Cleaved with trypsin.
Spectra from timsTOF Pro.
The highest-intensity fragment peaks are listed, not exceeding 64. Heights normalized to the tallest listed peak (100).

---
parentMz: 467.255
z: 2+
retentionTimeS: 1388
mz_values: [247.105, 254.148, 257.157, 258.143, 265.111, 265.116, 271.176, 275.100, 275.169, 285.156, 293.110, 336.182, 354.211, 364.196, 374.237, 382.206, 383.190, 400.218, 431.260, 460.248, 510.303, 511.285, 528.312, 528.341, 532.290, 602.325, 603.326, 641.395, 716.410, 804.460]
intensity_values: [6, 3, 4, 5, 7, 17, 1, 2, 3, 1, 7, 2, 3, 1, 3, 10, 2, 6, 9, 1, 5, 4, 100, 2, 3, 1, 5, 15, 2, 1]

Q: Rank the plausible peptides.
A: EYIPGVQK
Certainty: 0.99

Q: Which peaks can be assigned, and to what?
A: 254.148 = int PGV, 258.143 = y2-NH3+, 265.116 = a2+, 275.100 = b2-H2O+, 275.169 = y2+, 285.156 = int GVQ, 293.110 = b2+, 374.237 = y3+, 382.206 = int PGVQ, 431.260 = y4+, 511.285 = y5-NH3+, 528.312 = y5+, 641.395 = y6+, 804.460 = y7+

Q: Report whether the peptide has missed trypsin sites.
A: The peptide contains none.

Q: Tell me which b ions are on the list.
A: b2.

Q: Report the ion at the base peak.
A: The identity of the m/z 528.312 peak is y5+: the last 5 residues (PGVQK), charge 1+.

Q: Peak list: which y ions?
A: y2, y3, y4, y5, y6 and y7.